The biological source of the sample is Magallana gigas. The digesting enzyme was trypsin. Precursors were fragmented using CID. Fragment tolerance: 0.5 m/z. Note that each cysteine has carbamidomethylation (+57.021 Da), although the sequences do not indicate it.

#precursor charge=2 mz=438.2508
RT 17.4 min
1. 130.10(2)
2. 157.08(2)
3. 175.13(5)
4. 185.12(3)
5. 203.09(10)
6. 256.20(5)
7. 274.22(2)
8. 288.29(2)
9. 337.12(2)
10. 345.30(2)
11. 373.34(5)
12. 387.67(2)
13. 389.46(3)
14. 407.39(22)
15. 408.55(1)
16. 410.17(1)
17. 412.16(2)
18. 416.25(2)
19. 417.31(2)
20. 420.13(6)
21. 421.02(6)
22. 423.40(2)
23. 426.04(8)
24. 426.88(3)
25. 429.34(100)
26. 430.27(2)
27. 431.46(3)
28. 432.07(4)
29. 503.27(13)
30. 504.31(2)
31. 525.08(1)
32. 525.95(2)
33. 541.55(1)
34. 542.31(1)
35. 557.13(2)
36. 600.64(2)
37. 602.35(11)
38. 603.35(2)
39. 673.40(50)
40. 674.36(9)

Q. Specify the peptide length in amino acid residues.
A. Residues: 8.

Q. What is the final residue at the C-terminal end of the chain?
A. R (arginine).

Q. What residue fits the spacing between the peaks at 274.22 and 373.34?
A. The spacing of 99.12 matches valine (V), whose residue mass is 99.07.

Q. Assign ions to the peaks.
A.
y4	503.27
y5 +V	602.35
y6 +A	673.40
y6++	337.12
b2 +TT	203.09
b3 +A	274.22
b4 +V	373.34
y1-H2O	157.08
b2-H2O	185.12
b3-H2O	256.20
a4	345.30
parent-H2O++	429.34
y4 iso1	504.31
y5 iso1	603.35
y6 iso1	674.36

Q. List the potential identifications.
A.
1. TTAVNTIR | almost certain